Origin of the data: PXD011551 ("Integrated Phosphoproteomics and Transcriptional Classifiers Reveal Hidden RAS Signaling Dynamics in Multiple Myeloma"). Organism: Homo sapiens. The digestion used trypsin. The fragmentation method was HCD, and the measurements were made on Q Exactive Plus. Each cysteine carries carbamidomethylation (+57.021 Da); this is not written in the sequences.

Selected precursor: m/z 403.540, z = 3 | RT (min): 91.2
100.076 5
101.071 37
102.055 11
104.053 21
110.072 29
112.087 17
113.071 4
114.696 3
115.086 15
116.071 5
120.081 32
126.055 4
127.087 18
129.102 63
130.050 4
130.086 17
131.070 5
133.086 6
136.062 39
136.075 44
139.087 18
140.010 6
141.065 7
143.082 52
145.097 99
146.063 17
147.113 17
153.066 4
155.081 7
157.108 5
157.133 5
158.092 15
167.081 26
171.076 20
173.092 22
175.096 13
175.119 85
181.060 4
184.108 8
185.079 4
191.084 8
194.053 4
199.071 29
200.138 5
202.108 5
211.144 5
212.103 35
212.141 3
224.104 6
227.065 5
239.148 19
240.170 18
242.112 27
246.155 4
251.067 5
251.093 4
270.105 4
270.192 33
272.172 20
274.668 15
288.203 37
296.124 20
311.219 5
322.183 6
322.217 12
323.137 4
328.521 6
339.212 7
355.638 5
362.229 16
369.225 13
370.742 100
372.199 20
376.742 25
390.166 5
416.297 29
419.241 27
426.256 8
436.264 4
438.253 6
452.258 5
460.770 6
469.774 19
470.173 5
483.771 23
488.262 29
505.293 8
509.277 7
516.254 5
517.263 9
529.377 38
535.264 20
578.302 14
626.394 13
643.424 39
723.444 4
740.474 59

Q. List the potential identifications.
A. TAS(ph)EPNLKLR
Assignment confidence: secure
Lower-ranked matches: none found

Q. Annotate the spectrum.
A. 175.12 is y1, 288.20 is y2, 416.30 is y3, 529.38 is y4, 643.42 is y5, 322.22 is y5^2+, 740.47 is y6, 370.74 is y6^2+, 173.09 is b2, 157.11 is y1-H2O, 158.09 is y1-NH3, 270.19 is y2-H2O, 200.14 is y3-NH3^2+, 626.39 is y5-NH3, 723.44 is y6-NH3, 362.23 is y6-NH3^2+, 426.26 is y7-H2O^2+, 469.77 is y8-H3PO4^2+, 505.29 is y9-H3PO4^2+, 155.08 is b2-H2O, 242.11 is b3-H3PO4, 145.10 is a2, 102.06 is immonium E, 112.09 is immonium R-NH3

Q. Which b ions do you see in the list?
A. b2.

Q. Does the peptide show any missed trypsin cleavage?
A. Number missed: 1, directly after K8.